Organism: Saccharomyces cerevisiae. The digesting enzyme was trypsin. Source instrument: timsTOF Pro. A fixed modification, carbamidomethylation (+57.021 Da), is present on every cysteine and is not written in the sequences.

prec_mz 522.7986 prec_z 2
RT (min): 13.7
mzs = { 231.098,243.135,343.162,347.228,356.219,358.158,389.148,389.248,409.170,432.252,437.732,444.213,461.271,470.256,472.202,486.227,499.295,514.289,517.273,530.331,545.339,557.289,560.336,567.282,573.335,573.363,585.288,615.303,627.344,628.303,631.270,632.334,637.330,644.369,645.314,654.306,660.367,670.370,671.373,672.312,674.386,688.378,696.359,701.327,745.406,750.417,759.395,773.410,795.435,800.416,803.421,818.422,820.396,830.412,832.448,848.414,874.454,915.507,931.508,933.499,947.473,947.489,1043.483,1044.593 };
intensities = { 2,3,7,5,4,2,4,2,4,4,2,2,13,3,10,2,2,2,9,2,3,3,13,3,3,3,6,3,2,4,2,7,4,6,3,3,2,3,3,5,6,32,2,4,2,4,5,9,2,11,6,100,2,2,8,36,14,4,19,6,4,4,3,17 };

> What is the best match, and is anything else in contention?
LIEEVNLSK
Probability correct: 99%

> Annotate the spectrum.
347.23 is y3 | 461.27 is y4 | 560.34 is y5 | 818.42 is y7 | 931.51 is y8 | 356.22 is b3 | 671.37 is y6-H2O | 800.42 is y7-H2O | 514.29 is prec-NH3 2+ | 1044.59 is prec | 343.16 is internal-EVN | 358.16 is internal-EEV | 472.20 is internal-EEVN

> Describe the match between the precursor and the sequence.
The calculated value is m/z 522.8004, and the resulting error is -3.5 ppm.

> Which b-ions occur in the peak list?
b3.

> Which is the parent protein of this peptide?
pH-response regulator protein palA/RIM20 (RIM20, Q12033), residues 568 to 576.

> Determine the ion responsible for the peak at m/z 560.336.
m/z 560.336: y5, the last 5 residues (VNLSK), charge 1+.